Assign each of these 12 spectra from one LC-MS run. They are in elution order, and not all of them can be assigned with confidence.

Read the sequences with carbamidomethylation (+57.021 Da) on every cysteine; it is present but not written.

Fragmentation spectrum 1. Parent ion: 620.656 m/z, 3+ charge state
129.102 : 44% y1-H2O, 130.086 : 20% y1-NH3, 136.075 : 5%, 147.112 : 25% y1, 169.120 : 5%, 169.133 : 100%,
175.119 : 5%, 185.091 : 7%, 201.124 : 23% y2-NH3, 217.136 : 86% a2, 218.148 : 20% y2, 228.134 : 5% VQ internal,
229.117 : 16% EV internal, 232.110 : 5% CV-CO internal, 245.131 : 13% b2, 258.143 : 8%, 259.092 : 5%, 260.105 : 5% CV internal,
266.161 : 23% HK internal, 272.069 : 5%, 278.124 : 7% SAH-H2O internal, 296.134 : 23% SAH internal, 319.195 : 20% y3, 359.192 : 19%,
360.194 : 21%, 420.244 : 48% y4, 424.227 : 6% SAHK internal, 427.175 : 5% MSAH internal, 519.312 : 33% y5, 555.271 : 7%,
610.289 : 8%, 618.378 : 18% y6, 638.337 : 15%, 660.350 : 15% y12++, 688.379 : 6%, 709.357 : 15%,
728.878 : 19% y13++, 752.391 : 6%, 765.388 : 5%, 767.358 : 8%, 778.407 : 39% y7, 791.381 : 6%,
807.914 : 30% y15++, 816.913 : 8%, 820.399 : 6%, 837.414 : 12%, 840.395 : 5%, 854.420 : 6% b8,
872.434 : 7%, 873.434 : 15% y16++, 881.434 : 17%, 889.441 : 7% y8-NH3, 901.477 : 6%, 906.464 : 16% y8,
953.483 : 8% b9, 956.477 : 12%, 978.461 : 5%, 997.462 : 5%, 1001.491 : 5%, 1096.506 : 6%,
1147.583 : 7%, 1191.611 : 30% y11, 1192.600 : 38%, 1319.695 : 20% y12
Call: IMSAHKGEVQCVVTTAK via the M+1 peak
How sure: 99%
Other contenders: none close
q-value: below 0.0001; Taxon: Mytilus edulis

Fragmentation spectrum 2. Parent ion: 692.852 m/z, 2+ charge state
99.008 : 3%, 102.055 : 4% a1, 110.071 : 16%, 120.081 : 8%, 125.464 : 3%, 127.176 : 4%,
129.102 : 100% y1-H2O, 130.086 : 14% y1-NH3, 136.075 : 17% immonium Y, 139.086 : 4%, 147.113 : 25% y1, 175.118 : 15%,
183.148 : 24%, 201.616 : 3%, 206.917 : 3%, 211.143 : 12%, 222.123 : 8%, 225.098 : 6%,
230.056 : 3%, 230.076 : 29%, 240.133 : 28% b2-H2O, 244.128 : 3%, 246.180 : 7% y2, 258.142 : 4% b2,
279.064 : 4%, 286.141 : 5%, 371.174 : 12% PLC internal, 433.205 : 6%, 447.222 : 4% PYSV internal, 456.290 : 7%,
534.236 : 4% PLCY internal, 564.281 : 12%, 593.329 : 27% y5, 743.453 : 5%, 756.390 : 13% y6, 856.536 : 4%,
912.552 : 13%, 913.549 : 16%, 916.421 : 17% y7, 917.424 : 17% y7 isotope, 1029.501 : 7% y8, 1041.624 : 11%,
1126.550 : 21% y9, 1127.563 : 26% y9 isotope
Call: EKPLCYPYSVK via the M+1 peak
How sure: 99%
Other contenders: none close
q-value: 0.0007; Taxon: Mytilus edulis

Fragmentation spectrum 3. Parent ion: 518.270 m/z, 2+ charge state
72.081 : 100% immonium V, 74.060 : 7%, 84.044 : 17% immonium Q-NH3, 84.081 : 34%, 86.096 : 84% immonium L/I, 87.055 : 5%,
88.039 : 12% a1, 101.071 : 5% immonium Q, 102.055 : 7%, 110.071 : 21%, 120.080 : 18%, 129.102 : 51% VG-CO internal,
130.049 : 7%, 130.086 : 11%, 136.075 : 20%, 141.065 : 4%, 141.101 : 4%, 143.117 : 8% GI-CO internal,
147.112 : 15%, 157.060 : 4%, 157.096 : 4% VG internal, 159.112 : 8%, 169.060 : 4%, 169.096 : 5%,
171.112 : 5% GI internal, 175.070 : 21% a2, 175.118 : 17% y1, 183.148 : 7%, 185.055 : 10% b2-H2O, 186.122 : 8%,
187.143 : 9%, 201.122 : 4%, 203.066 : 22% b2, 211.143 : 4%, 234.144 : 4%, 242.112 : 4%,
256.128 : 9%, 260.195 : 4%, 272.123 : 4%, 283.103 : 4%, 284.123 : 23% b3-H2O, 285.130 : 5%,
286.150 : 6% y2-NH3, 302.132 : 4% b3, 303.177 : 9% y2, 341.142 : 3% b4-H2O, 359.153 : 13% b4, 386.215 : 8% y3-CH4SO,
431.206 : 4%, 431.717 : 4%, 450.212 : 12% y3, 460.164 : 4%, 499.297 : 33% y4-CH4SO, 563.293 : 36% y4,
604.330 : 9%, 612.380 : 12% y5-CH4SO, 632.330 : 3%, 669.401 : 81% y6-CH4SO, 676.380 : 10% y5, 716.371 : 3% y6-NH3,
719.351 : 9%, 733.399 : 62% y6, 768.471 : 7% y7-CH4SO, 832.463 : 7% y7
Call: DSVGILM[Oxidation]QR via the M+1 peak
How sure: 99%
Other contenders: none close
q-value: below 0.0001; Taxon: Mytilus edulis

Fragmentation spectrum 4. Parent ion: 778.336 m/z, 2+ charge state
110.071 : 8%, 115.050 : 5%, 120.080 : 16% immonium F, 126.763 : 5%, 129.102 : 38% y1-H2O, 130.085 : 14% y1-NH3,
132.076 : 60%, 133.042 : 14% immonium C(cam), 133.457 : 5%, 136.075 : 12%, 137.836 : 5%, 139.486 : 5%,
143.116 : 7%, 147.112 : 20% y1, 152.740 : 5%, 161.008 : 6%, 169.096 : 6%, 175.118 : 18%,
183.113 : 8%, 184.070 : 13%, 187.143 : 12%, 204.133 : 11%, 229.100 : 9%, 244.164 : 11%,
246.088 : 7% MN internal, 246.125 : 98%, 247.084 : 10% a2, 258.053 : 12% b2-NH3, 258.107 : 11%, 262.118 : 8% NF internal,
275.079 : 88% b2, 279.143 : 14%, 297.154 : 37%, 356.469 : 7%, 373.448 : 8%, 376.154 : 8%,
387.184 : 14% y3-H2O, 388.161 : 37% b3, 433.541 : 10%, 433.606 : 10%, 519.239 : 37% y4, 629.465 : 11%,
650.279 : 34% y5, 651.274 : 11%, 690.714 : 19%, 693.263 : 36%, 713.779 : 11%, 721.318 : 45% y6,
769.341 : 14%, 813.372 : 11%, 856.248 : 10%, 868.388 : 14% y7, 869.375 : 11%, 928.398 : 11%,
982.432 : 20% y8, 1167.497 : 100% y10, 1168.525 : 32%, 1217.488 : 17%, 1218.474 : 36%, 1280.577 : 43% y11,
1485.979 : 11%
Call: NCIGQNFAMNEEK via the M+1 peak
How sure: 99%
Other contenders: none close
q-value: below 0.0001

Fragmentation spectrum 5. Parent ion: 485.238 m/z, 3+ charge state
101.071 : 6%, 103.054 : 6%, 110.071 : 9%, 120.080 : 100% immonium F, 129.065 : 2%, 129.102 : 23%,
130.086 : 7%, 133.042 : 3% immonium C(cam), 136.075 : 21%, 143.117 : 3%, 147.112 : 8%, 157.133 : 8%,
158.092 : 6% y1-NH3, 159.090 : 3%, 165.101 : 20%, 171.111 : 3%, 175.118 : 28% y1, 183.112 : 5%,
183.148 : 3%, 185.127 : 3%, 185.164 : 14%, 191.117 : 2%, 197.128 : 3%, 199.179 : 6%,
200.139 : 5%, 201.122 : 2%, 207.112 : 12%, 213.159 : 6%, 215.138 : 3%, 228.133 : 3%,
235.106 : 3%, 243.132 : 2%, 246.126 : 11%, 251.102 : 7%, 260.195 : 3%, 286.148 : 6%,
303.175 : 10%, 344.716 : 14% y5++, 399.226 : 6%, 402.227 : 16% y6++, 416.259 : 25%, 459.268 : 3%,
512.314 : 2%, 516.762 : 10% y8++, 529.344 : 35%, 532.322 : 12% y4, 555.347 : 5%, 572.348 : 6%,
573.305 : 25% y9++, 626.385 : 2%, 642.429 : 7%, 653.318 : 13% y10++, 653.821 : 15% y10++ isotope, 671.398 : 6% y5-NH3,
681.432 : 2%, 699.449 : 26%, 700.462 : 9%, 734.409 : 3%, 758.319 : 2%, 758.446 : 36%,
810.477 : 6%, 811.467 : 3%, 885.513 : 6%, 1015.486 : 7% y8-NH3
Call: FCLNDDRPIFR via the M+1 peak
How sure: 99%
Other contenders: none close
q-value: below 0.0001; Taxon: Mytilus edulis

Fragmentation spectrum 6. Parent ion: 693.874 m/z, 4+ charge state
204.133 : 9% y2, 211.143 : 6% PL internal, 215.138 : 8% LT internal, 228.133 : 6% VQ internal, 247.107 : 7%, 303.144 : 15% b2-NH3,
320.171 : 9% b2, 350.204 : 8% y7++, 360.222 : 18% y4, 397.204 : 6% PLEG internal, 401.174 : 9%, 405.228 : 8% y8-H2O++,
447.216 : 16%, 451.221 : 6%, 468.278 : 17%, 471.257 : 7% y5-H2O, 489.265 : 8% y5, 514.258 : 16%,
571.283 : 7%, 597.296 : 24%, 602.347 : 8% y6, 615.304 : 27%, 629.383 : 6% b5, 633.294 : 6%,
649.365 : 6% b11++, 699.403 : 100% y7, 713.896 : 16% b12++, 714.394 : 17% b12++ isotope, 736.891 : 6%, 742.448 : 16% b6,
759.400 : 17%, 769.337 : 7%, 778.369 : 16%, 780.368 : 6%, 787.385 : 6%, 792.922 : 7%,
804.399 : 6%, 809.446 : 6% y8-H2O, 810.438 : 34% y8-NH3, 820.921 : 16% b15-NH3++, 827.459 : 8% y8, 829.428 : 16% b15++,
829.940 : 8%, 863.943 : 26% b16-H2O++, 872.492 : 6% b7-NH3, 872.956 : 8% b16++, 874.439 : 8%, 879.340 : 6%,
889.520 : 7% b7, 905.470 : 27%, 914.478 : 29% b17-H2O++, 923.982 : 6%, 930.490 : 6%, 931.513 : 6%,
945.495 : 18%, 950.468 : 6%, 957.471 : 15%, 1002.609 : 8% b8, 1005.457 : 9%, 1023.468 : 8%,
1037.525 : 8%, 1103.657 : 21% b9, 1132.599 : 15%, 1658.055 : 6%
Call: YRPVLLFLTHGESSGSTVQPLEGVGK via the M+1 peak
How sure: 99%
Other contenders: none close
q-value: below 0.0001

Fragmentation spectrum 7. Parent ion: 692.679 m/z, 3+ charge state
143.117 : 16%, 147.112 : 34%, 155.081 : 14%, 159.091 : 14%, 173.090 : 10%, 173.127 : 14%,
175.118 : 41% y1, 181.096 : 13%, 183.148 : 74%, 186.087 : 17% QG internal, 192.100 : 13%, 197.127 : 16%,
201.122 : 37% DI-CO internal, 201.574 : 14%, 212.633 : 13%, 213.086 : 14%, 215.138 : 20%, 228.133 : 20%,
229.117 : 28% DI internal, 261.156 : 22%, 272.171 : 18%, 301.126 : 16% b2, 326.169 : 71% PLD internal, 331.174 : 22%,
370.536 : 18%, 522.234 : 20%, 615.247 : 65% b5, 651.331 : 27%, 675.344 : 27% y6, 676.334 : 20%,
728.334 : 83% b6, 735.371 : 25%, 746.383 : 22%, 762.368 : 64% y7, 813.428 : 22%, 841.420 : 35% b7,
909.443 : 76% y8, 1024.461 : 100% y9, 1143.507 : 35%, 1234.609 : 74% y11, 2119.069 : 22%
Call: HYQADILPLDFSQGEVSR via the M+1 peak
How sure: 99%
Other contenders: none close
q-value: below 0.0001

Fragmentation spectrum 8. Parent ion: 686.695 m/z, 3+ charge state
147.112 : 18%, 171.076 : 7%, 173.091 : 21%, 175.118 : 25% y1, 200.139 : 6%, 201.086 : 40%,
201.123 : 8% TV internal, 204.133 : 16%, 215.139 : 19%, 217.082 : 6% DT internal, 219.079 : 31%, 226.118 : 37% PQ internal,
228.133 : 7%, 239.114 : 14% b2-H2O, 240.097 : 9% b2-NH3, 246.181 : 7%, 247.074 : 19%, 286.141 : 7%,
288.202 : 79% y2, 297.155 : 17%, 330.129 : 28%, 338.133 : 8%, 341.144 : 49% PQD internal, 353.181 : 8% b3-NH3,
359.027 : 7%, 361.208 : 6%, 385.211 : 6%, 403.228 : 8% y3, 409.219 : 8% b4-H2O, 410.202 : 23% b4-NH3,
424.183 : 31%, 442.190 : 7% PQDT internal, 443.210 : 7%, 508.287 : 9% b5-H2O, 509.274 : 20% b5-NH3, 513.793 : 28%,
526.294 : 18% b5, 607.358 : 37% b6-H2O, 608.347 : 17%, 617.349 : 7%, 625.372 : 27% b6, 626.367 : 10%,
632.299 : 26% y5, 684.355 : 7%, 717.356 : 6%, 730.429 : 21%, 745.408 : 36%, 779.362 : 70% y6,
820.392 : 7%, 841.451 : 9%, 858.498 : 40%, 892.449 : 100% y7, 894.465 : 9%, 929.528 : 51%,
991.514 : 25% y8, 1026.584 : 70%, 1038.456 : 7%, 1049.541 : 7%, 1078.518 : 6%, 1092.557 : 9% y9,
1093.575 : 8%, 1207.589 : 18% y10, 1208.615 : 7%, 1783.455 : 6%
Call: QQIGVVPQDTVLFNDDIR via the M+1 peak
How sure: 98%
Other contenders: none close
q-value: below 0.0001; Taxon: Mytilus edulis

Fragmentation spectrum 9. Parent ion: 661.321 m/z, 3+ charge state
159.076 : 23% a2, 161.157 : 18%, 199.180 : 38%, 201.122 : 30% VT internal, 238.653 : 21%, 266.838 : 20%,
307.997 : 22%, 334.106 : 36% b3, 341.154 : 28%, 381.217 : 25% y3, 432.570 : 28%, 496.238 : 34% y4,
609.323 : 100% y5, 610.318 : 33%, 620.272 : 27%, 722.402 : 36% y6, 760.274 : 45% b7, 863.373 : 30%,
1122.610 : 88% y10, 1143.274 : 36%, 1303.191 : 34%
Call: GEM[Oxidation]APEEVTGELLLDSFK via the M+1 peak
How sure: 90%
Other contenders: none close
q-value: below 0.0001; Taxon: Mytilus edulis

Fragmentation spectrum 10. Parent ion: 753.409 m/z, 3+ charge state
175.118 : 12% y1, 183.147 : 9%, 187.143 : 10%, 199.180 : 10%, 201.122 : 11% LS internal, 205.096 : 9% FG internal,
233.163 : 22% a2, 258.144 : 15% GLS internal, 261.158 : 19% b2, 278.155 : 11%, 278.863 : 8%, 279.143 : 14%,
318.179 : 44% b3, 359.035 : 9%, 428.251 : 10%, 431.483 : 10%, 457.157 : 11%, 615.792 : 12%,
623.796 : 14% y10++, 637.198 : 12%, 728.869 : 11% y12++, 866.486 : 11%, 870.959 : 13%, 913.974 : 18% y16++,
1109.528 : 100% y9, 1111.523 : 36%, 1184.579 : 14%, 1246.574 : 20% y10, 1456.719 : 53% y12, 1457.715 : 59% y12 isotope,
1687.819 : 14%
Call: LFGLSGLLPIHPMTYIEAER via the M+1 peak
How sure: 90%
Other contenders: none close
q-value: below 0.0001; Taxon: Mytilus edulis

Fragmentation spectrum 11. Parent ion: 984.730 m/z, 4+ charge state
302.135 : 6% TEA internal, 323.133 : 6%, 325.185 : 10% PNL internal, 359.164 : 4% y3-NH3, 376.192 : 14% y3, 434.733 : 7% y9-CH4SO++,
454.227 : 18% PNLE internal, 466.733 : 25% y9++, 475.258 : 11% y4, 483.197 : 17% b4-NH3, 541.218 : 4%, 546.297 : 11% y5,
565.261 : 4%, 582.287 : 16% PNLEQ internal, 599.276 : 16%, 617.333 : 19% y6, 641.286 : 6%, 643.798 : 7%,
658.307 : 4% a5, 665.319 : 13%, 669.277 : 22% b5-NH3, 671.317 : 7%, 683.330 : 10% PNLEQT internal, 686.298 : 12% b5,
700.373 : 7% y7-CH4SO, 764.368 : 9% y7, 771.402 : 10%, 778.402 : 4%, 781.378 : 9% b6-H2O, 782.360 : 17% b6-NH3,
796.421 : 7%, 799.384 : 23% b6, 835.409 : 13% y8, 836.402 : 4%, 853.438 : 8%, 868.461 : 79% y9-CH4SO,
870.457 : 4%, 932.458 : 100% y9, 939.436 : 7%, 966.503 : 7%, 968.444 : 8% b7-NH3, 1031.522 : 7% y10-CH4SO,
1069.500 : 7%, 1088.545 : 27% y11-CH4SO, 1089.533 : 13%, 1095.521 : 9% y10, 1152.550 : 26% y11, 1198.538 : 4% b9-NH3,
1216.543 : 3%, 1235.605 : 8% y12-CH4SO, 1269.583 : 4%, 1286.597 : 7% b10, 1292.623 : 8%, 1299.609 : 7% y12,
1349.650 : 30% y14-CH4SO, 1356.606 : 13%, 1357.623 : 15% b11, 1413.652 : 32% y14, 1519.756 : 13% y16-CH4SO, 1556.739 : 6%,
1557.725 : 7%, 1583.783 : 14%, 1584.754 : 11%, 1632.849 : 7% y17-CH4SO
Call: QQWGWLWTEAAAQPNLEQTLGIGGFGYPAM[Oxidation]AAVNSR via the M+1 peak
How sure: 75%
Other contenders: QQWGWLWTEAAAQPN[Deamidated]LEQTLGIGGFGYPAM[Oxidation]AAVNSR, 10%
A deamidated peptide is hard to tell from a heavier isotope of the unmodified one.
Taxon: Mytilus edulis

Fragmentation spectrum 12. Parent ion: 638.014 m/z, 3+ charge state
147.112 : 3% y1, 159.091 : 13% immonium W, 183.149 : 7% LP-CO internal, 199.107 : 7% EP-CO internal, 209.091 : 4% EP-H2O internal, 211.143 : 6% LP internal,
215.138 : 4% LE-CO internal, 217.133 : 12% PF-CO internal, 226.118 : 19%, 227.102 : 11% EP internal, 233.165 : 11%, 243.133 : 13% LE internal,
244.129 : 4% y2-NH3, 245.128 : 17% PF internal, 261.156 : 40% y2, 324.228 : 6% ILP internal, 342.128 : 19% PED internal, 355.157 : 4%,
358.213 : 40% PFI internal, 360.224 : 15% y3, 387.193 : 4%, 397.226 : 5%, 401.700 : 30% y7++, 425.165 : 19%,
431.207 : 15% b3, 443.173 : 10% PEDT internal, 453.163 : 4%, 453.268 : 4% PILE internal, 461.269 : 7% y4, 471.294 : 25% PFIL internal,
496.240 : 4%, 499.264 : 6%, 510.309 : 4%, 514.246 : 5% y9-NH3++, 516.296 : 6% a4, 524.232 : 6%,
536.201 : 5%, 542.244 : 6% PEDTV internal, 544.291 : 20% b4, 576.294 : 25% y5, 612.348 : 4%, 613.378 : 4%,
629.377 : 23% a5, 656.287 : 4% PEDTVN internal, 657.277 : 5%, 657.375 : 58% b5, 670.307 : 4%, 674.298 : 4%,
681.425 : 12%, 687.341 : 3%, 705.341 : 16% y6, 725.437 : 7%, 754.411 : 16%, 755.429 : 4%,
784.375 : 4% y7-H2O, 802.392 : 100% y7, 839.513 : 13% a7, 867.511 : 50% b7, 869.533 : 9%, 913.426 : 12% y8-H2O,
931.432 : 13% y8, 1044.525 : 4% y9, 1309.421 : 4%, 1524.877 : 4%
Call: WPFILPILEPEDTVNK via the M+1 peak
How sure: 99%
Other contenders: none close
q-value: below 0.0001; Taxon: Mytilus edulis

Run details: Species of origin: Mytilus edulis. Recorded for this sample: material: digestive gland mitochondria; extract: phosphoprotein enrichment; treatment: normoxic control. The peptides result from digestion with trypsin. The data come from Q Exactive.